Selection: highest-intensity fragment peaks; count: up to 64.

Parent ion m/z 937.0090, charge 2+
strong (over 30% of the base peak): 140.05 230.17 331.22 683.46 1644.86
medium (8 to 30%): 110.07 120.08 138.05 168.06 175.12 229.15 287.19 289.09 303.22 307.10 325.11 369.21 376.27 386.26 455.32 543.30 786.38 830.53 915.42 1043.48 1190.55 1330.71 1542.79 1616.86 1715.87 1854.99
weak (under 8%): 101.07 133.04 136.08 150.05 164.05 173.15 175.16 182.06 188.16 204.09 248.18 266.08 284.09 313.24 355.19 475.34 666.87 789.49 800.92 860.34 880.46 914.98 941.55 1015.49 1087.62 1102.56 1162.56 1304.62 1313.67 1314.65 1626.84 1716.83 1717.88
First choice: (tmt)-TPDNEEQFPK(tmt)PL [very high]
PTMs: a TMT 6/10/11-plex tag on the N-terminus and a TMT 6/10/11-plex tag on K10
Elemental formula: C79[13C]8H135N17[15N]2O26
Precursor error: -0.0 ppm
Cleavages seen: 7 of 11
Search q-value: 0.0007
Neutral mass: 1872.003 Da
Specificity: one end was not made by the enzyme
Residues whose order the peaks leave open: P2-D3, N4-E5, P9-K10, P11-L12
Annotated peaks:
Q immonium: 101.07
F immonium: 120.08
y2: 229.15
cleaved tag: 230.17
a1: 303.22
b1: 331.22
b3: 543.30
y4: 683.46
b5: 786.38
y5: 830.53
b6: 915.42
a7: 1015.49
b7: 1043.48
y7: 1087.62
a8: 1162.56
b8: 1190.55
y9: 1330.71
y11: 1542.79
a10: 1616.86
b10-H2O: 1626.84
b10: 1644.86

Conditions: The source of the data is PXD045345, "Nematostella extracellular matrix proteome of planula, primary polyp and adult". The specimen is from Nematostella vectensis. Conditions of this sample: material: decellularized mesoglea (extracellular matrix). Proteolysis was carried out with trypsin. Tandem mass spectra were obtained on Q Exactive.